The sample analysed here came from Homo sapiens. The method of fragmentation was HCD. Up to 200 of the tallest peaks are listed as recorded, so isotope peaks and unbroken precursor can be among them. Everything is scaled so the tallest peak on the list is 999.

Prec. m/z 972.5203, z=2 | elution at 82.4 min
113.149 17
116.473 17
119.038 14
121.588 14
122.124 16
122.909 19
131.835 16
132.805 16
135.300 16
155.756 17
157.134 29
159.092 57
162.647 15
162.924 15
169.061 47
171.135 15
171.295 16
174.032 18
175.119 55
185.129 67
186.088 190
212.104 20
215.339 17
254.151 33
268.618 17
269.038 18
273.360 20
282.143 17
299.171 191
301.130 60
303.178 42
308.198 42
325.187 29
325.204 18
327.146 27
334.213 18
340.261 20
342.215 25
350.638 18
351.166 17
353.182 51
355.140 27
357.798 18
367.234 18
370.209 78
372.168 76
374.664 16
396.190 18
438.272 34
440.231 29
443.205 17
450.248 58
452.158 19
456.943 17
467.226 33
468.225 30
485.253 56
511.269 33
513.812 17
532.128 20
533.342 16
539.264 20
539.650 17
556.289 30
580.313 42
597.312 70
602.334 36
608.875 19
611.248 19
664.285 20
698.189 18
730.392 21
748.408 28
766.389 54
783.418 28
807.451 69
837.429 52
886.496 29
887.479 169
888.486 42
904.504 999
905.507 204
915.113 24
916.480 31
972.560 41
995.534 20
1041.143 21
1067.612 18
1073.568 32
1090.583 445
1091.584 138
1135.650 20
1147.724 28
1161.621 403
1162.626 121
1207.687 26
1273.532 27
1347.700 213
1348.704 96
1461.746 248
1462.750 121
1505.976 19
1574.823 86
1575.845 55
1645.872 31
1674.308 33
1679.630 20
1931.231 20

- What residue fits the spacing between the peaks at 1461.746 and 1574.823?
  The step is 113.077; leucine or isoleucine (L/I) has residue mass 113.084 and matches it.

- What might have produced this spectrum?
  GQLALNWAWPPIFFGAR
Est. probability: 99%

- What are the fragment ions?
  157.134 internal LA-CO; 159.092 imm W; 169.061 b2-NH3; 175.119 y1; 185.129 internal LA; 186.088 b2; 282.143 b3-NH3; 299.171 b3; 301.130 internal NW; 303.178 y3; 308.198 internal PPI; 342.215 a4; 353.182 b4-NH3; 370.209 b4; 372.168 internal NWA; 450.248 y4; 485.253 internal ALNW; 580.313 b6-NH3; 597.312 y5; 602.334 internal PPIFF; 766.389 b7-NH3; 783.418 b7; 807.451 y7; 837.429 b8-NH3; 887.479 y8-NH3; 888.486 y8-NH3 M+1; 904.504 y8; 905.507 y8 M+1; 1073.568 y9-NH3; 1090.583 y9; 1091.584 y9 M+1; 1161.621 y10; 1162.626 y10 M+1; 1461.746 y12; 1462.750 y12 M+1; 1574.823 y13; 1645.872 y14

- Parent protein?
  Translocator protein (TSPO, P30536), residues 87 to 103.